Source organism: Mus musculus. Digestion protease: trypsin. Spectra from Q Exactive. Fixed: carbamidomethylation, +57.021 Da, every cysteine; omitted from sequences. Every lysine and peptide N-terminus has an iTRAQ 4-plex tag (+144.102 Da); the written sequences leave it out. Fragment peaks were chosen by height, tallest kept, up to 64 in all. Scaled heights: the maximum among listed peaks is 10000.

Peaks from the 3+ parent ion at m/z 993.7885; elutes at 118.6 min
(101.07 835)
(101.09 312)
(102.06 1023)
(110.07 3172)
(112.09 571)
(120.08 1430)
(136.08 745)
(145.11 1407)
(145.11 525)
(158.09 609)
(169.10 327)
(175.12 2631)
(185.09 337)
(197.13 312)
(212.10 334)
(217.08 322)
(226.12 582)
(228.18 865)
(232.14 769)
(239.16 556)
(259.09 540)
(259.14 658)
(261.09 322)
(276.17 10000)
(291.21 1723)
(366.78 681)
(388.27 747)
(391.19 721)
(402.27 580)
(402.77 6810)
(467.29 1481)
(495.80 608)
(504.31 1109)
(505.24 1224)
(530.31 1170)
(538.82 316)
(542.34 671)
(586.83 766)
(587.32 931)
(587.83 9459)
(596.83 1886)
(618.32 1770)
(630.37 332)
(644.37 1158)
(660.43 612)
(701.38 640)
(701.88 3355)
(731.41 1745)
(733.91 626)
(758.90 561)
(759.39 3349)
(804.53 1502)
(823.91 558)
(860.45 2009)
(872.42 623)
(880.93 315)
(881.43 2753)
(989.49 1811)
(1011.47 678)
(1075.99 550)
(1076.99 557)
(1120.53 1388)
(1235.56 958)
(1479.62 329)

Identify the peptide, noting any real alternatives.
KKDEGS(ph)DIDDEDMEELLNDTR (99%)

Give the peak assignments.
175.12 y1; 276.17 y2; 391.19 y3; 505.24 y4; 618.32 y5; 731.41 y6; 860.45 y7; 989.49 y8; 1120.53 y9; 1235.56 y10; 1479.62 y12; 804.53 b3; 402.77 b3^2; 467.29 b4^2; 495.80 b5^2; 158.09 y1-NH3; 259.14 y2-NH3; 530.31 b6-H3PO4^2; 587.83 b7-H3PO4^2; 644.37 b8-H3PO4^2; 701.88 b9-H3PO4^2; 759.39 b10-H3PO4^2; 823.91 b11-H3PO4^2; 881.43 b12-H3PO4^2; 1011.47 b14-H3PO4^2; 1075.99 b15-H3PO4^2; 217.08 internal DT; 259.09 internal EE; 261.09 internal ME; 102.06 Imm-E; 112.09 Imm-R-NH3; 145.11 tag ion

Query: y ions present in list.
y1, y2, y3, y4, y5, y6, y7, y8, y9, y10 and y12.